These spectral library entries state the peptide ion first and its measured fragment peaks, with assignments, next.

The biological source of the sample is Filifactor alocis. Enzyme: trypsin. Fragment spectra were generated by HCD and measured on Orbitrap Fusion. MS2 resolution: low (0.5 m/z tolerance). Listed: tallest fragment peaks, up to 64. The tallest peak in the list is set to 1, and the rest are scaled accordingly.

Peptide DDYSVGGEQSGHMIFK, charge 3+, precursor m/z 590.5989
m/z 143.06 intensidad 0.166
m/z 147.09 intensidad 0.316 = y1
m/z 159.06 intensidad 0.406
m/z 185.06 intensidad 0.439
m/z 187.05 intensidad 0.186
m/z 191.06 intensidad 0.170
m/z 193.12 intensidad 0.147
m/z 199.17 intensidad 0.392
m/z 202.11 intensidad 0.192
m/z 203.03 intensidad 0.336 = a2
m/z 219.11 intensidad 0.195
m/z 221.03 intensidad 0.191
m/z 223.05 intensidad 0.122
m/z 227.18 intensidad 0.187
m/z 231.05 intensidad 0.432 = b2
m/z 233.01 intensidad 0.154
m/z 244.18 intensidad 0.142
m/z 251.09 intensidad 0.213
m/z 294.15 intensidad 0.396 = y2
m/z 394.10 intensidad 0.154 = b3
m/z 445.04 intensidad 0.132
m/z 446.21 intensidad 0.142
m/z 447.26 intensidad 0.146
m/z 463.19 intensidad 0.349 = b4-18
m/z 465.40 intensidad 0.187
m/z 466.24 intensidad 0.117
m/z 481.13 intensidad 0.141 = b4
m/z 529.76 intensidad 0.158 = y9-18^2+
m/z 535.34 intensidad 0.120
m/z 538.34 intensidad 0.195 = y4
m/z 558.66 intensidad 0.124
m/z 567.34 intensidad 0.267 = y10^2+
m/z 587.34 intensidad 0.207
m/z 595.78 intensidad 1.000 = y11^2+
m/z 596.45 intensidad 0.816
m/z 636.39 intensidad 0.123 = y12-18^2+
m/z 645.44 intensidad 0.618 = y12^2+
m/z 646.31 intensidad 0.136
m/z 675.30 intensidad 0.166 = y5
m/z 688.97 intensidad 0.576 = y13^2+
m/z 689.82 intensidad 0.132
m/z 732.33 intensidad 0.226 = y6
m/z 770.47 intensidad 0.163 = y14^2+
m/z 784.27 intensidad 0.137
m/z 789.36 intensidad 0.141
m/z 790.34 intensidad 0.115
m/z 791.33 intensidad 0.129
m/z 819.32 intensidad 0.415 = y7
m/z 820.33 intensidad 0.194 = y7 13C
m/z 860.35 intensidad 0.273
m/z 861.41 intensidad 0.284
m/z 862.36 intensidad 0.298
m/z 897.30 intensidad 0.147
m/z 930.32 intensidad 0.146
m/z 947.35 intensidad 0.174 = y8
m/z 953.29 intensidad 0.297
m/z 954.33 intensidad 0.347
m/z 955.40 intensidad 0.146
m/z 959.44 intensidad 0.215
m/z 960.43 intensidad 0.175
m/z 961.43 intensidad 0.251
m/z 1133.43 intensidad 0.127 = y10
m/z 1190.43 intensidad 0.355 = y11
m/z 1191.42 intensidad 0.322 = y11 13C
Probability: 0.99

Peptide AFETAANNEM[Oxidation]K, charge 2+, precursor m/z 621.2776
m/z 147.07 intensidad 0.090 = y1
m/z 185.10 intensidad 0.068
m/z 191.02 intensidad 1.000 = a2
m/z 213.03 intensidad 0.064
m/z 218.99 intensidad 0.514 = b2
m/z 220.07 intensidad 0.089
m/z 234.17 intensidad 0.099
m/z 260.26 intensidad 0.054
m/z 277.00 intensidad 0.193 = y2-17
m/z 284.09 intensidad 0.088
m/z 294.08 intensidad 0.152 = y2
m/z 327.13 intensidad 0.055
m/z 348.17 intensidad 0.135 = b3
m/z 355.17 intensidad 0.064
m/z 359.23 intensidad 0.068
m/z 362.15 intensidad 0.115
m/z 415.16 intensidad 0.057
m/z 423.21 intensidad 0.089 = y3
m/z 431.13 intensidad 0.098 = b4-18
m/z 434.25 intensidad 0.062
m/z 449.09 intensidad 0.058 = b4
m/z 462.57 intensidad 0.058
m/z 466.01 intensidad 0.061
m/z 473.12 intensidad 0.055
m/z 474.05 intensidad 0.054
m/z 475.36 intensidad 0.083
m/z 485.72 intensidad 0.170
m/z 503.38 intensidad 0.093
m/z 521.04 intensidad 0.076
m/z 522.41 intensidad 0.064
m/z 526.07 intensidad 0.076
m/z 532.36 intensidad 0.061
m/z 537.35 intensidad 0.148
m/z 540.64 intensidad 0.117
m/z 548.99 intensidad 0.055
m/z 549.73 intensidad 0.104
m/z 560.83 intensidad 0.060
m/z 567.36 intensidad 0.086
m/z 571.02 intensidad 0.064
m/z 576.98 intensidad 0.102
m/z 580.48 intensidad 0.094
m/z 586.47 intensidad 0.074
m/z 587.24 intensidad 0.069
m/z 603.27 intensidad 0.056
m/z 651.34 intensidad 0.127 = y5
m/z 652.19 intensidad 0.067 = y5 13C
m/z 658.26 intensidad 0.170
m/z 722.28 intensidad 0.355 = y6
m/z 723.17 intensidad 0.147 = y6 13C
m/z 729.29 intensidad 0.190
m/z 730.40 intensidad 0.090
m/z 793.26 intensidad 0.322 = y7
m/z 794.25 intensidad 0.102 = y7 13C
m/z 820.29 intensidad 0.054
m/z 830.38 intensidad 0.223
m/z 831.31 intensidad 0.151
m/z 877.22 intensidad 0.056 = y8-17
m/z 894.30 intensidad 0.499 = y8
m/z 895.29 intensidad 0.109 = y8 13C
m/z 959.34 intensidad 0.171
m/z 960.43 intensidad 0.058
m/z 1005.28 intensidad 0.081
m/z 1023.36 intensidad 0.378 = y9
m/z 1024.27 intensidad 0.082 = y9 13C
Probability: 0.99

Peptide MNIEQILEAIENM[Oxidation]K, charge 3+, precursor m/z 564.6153
m/z 147.06 intensidad 0.147 = y1
m/z 157.09 intensidad 0.195
m/z 215.16 intensidad 0.367
m/z 243.03 intensidad 0.788
m/z 246.05 intensidad 0.413 = b2
m/z 294.08 intensidad 0.307 = y2
m/z 314.01 intensidad 0.262
m/z 326.10 intensidad 0.156
m/z 343.97 intensidad 0.192
m/z 359.14 intensidad 0.433 = b3
m/z 371.10 intensidad 0.237
m/z 372.01 intensidad 0.148
m/z 373.91 intensidad 0.189
m/z 375.17 intensidad 0.331
m/z 392.20 intensidad 0.151
m/z 408.26 intensidad 0.573 = y3
m/z 427.30 intensidad 0.176
m/z 460.29 intensidad 0.141
m/z 471.05 intensidad 0.182
m/z 473.19 intensidad 0.349
m/z 485.35 intensidad 0.448
m/z 488.14 intensidad 0.215 = b4
m/z 504.23 intensidad 0.339
m/z 505.22 intensidad 0.172
m/z 519.22 intensidad 0.342
m/z 520.18 intensidad 0.230
m/z 521.13 intensidad 0.382
m/z 537.14 intensidad 1.000 = y4
m/z 538.30 intensidad 0.192 = y4 13C
m/z 555.29 intensidad 0.224
m/z 556.39 intensidad 0.154
m/z 586.36 intensidad 0.181
m/z 598.34 intensidad 0.203
m/z 599.21 intensidad 0.240 = b5-17
m/z 616.21 intensidad 0.797 = b5
m/z 617.23 intensidad 0.506
m/z 618.31 intensidad 0.179
m/z 632.17 intensidad 0.592
m/z 633.34 intensidad 0.228
m/z 634.33 intensidad 0.286
m/z 650.23 intensidad 0.571 = y5
m/z 651.29 intensidad 0.256 = y5 13C
m/z 657.24 intensidad 0.342
m/z 705.23 intensidad 0.443
m/z 706.39 intensidad 0.253
m/z 711.16 intensidad 0.153
m/z 712.23 intensidad 0.582 = b6-17
m/z 721.24 intensidad 0.565 = y6
m/z 722.25 intensidad 0.364
m/z 728.44 intensidad 0.204
m/z 729.36 intensidad 0.794 = b6
m/z 730.28 intensidad 0.436 = b6 13C
m/z 745.19 intensidad 0.445
m/z 786.25 intensidad 0.641
m/z 787.28 intensidad 0.189
m/z 814.18 intensidad 0.167
m/z 832.43 intensidad 0.237
m/z 834.28 intensidad 0.669
m/z 835.52 intensidad 0.236
m/z 842.42 intensidad 0.243 = b7
m/z 850.29 intensidad 0.971 = y7
m/z 851.19 intensidad 0.149 = y7 13C
m/z 947.26 intensidad 0.150
m/z 963.46 intensidad 0.185 = y8
Probability: 0.99

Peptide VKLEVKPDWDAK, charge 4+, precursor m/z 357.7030
m/z 147.10 intensidad 0.636 = y1
m/z 159.02 intensidad 0.692 = Imm-W
m/z 170.01 intensidad 0.131
m/z 175.05 intensidad 0.117
m/z 183.06 intensidad 0.196
m/z 186.00 intensidad 0.142
m/z 187.12 intensidad 0.128
m/z 197.13 intensidad 0.130
m/z 199.06 intensidad 0.114
m/z 199.96 intensidad 0.124
m/z 204.02 intensidad 0.172
m/z 210.01 intensidad 0.136
m/z 211.10 intensidad 0.127
m/z 213.10 intensidad 0.363
m/z 214.15 intensidad 0.126
m/z 215.11 intensidad 0.151
m/z 218.11 intensidad 1.000 = y2
m/z 224.07 intensidad 0.152
m/z 225.20 intensidad 0.294
m/z 228.11 intensidad 0.282 = b2
m/z 229.07 intensidad 0.145
m/z 230.10 intensidad 0.143
m/z 243.14 intensidad 0.257
m/z 270.07 intensidad 0.199
m/z 285.33 intensidad 0.109 = b5^2+
m/z 287.09 intensidad 0.227
m/z 287.90 intensidad 0.129
m/z 293.17 intensidad 0.130
m/z 295.04 intensidad 0.143
m/z 296.06 intensidad 0.113
m/z 297.96 intensidad 0.126
m/z 302.01 intensidad 0.236
m/z 311.94 intensidad 0.114
m/z 313.14 intensidad 0.120
m/z 315.97 intensidad 0.138
m/z 325.12 intensidad 0.112
m/z 333.26 intensidad 0.241 = y3
m/z 335.16 intensidad 0.147
m/z 340.00 intensidad 0.287
m/z 341.24 intensidad 0.234
m/z 342.24 intensidad 0.161
m/z 354.19 intensidad 0.138
m/z 371.12 intensidad 0.365
m/z 385.21 intensidad 0.125
m/z 399.20 intensidad 0.183
m/z 406.54 intensidad 0.164
m/z 430.07 intensidad 0.116
m/z 442.35 intensidad 0.178
m/z 454.46 intensidad 0.113
m/z 470.14 intensidad 0.228
m/z 471.10 intensidad 0.172
m/z 485.30 intensidad 0.163
m/z 488.21 intensidad 0.153
m/z 514.11 intensidad 0.223
m/z 519.22 intensidad 0.243 = y4
m/z 541.05 intensidad 0.124
m/z 569.29 intensidad 0.178 = b5
m/z 592.09 intensidad 0.108
m/z 598.39 intensidad 0.122
m/z 599.29 intensidad 0.115
m/z 602.24 intensidad 0.125
m/z 731.35 intensidad 0.395 = y6
m/z 732.31 intensidad 0.109 = y6 13C
m/z 859.49 intensidad 0.129 = y7
Probability: 0.99

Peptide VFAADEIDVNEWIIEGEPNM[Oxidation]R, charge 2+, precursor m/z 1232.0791
m/z 219.09 intensidad 0.125 = a2
m/z 247.12 intensidad 0.227 = b2
m/z 258.09 intensidad 0.092
m/z 316.25 intensidad 0.093
m/z 318.21 intensidad 0.319 = b3
m/z 387.23 intensidad 0.167
m/z 389.31 intensidad 0.105 = b4
m/z 405.08 intensidad 0.120
m/z 429.19 intensidad 0.075
m/z 469.10 intensidad 0.438
m/z 486.26 intensidad 0.168 = b5-18
m/z 500.18 intensidad 0.204
m/z 504.20 intensidad 0.198 = b5
m/z 533.10 intensidad 1.000 = y4
m/z 534.17 intensidad 0.282 = y4 13C
m/z 571.33 intensidad 0.083
m/z 599.17 intensidad 0.118
m/z 605.23 intensidad 0.103 = a6
m/z 615.16 intensidad 0.228 = b6-18
m/z 633.25 intensidad 0.259 = b6
m/z 655.22 intensidad 0.343
m/z 701.19 intensidad 0.079 = y6-18
m/z 718.61 intensidad 0.129
m/z 719.24 intensidad 0.798 = y6
m/z 720.18 intensidad 0.141 = y6 13C
m/z 746.25 intensidad 0.211 = b7
m/z 747.26 intensidad 0.079 = b7 13C
m/z 748.26 intensidad 0.116
m/z 784.35 intensidad 0.251
m/z 813.32 intensidad 0.076
m/z 848.29 intensidad 0.836 = y7
m/z 849.29 intensidad 0.251 = y7 13C
m/z 861.32 intensidad 0.312 = b8
m/z 897.38 intensidad 0.274
m/z 898.56 intensidad 0.156
m/z 945.56 intensidad 0.083
m/z 957.71 intensidad 0.075
m/z 960.55 intensidad 0.243 = b9
m/z 961.37 intensidad 0.906 = y8
m/z 962.28 intensidad 0.334 = y8 13C
m/z 975.36 intensidad 0.085
m/z 1009.34 intensidad 0.082
m/z 1010.45 intensidad 0.202
m/z 1074.41 intensidad 0.398 = b10 or y9
m/z 1075.36 intensidad 0.226
m/z 1196.49 intensidad 0.170
m/z 1203.34 intensidad 0.164 = b11
m/z 1204.32 intensidad 0.080 = b11 13C
m/z 1223.35 intensidad 0.095 = prec-18^2+
m/z 1260.48 intensidad 0.301 = y10
m/z 1261.47 intensidad 0.333
m/z 1325.51 intensidad 0.117
m/z 1326.53 intensidad 0.095
m/z 1389.50 intensidad 0.148 = y11 or b12
m/z 1390.63 intensidad 0.113
m/z 1439.62 intensidad 0.291
m/z 1440.61 intensidad 0.117
m/z 1502.71 intensidad 0.075 = b13
m/z 1503.46 intensidad 0.458 = y12
m/z 1504.50 intensidad 0.234 = y12 13C
m/z 1602.68 intensidad 0.119 = y13
m/z 1653.71 intensidad 0.117
m/z 1717.59 intensidad 0.211 = y14
m/z 1718.62 intensidad 0.265 = y14 13C
Probability: 0.99